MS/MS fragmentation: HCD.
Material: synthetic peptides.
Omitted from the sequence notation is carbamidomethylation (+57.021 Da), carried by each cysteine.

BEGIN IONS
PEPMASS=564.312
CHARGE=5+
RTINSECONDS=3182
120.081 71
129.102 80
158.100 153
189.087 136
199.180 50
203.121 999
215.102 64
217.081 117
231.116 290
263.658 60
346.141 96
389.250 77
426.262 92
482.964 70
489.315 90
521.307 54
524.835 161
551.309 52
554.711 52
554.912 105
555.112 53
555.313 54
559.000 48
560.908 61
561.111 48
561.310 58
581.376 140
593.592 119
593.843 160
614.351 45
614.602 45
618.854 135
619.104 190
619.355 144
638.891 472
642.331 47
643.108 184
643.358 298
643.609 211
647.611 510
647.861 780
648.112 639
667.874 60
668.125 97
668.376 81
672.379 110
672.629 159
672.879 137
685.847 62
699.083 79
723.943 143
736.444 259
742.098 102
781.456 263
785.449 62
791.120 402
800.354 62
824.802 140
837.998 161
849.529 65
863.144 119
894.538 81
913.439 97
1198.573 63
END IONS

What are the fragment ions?
389.250 y3 +TLR | 263.658 y4(2+) +H | 736.444 y6 +PL | 849.529 y7 +L | 489.315 y8(2+) +K | 524.835 y9(2+) +A | 581.376 y10(2+) +I | 638.891 y11(2+) +D | 426.262 y11(3+) | 723.943 y13(2+) +GI | 482.964 y13(3+) | 781.456 y14(2+) +D | 521.307 y14(3+) | 837.998 y15(2+) +I | 559.000 y15(3+) | 894.538 y16(2+) +I | 699.083 y19(3+) +GHI | 742.098 y20(3+) +E | 791.120 y21(3+) +F | 824.802 y22(3+) +T | 863.144 y23(3+) +D | 231.116 b2 +MV | 346.141 b3 +D | 203.121 a2 | 560.908 prec-NH3(5+) | 189.087 int. DT-CO | 215.102 int. VD | 217.081 int. DT | 120.081 immonium F | 561.111 prec-NH3(5+) M+1 | 561.310 prec-NH3(5+) M+2

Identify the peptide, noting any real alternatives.
MVDTFEGHIIIDGIDIAKLPLHTLR [secure]

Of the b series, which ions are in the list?
b2 and b3.